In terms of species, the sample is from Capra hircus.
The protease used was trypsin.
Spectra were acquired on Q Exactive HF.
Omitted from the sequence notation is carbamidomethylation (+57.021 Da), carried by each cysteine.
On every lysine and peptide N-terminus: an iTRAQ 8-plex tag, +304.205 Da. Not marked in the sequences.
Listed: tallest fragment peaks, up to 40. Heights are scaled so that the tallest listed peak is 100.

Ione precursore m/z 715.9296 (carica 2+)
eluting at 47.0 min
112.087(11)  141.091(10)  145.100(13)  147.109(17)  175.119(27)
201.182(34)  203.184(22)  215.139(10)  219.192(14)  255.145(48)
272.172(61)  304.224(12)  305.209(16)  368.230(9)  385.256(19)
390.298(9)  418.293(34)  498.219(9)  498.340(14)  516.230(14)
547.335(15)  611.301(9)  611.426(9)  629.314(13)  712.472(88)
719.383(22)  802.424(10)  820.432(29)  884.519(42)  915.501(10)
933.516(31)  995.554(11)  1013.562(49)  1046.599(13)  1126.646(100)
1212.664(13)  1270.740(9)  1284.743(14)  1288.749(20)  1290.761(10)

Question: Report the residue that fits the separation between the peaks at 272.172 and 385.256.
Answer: A gap of 113.084 fits leucine or isoleucine (L/I), residue mass 113.084.

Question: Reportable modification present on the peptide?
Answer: Nope.

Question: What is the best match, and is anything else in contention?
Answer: LEGDTLIIPR
Chance of being right: 0.99

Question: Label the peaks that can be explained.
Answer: 112.09 (imm. R-NH3) | 175.12 (y1) | 215.14 (int TL) | 255.15 (y2-NH3) | 272.17 (y2) | 368.23 (y3-NH3) | 385.26 (y3) | 390.30 (a1) | 418.29 (b1) | 498.34 (y4) | 547.34 (b2) | 611.43 (y5) | 712.47 (y6) | 719.38 (b4) | 802.42 (b5-H2O) | 820.43 (b5) | 884.52 (y8) | 915.50 (b6-H2O) | 933.52 (b6) | 995.55 (y9-H2O) | 1013.56 (y9) | 1046.60 (b7)

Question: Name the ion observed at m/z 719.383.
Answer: You are looking at b4 at m/z 719.383, which corresponds to the first 4 residues (LEGD), charge 1+.

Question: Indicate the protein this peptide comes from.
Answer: Basement membrane-specific heparan sulfate proteoglycan core protein (HSPG2, A0A452EN03), residues 3219 to 3228.

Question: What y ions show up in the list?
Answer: y1, y2, y3, y4, y5, y6, y8 and y9.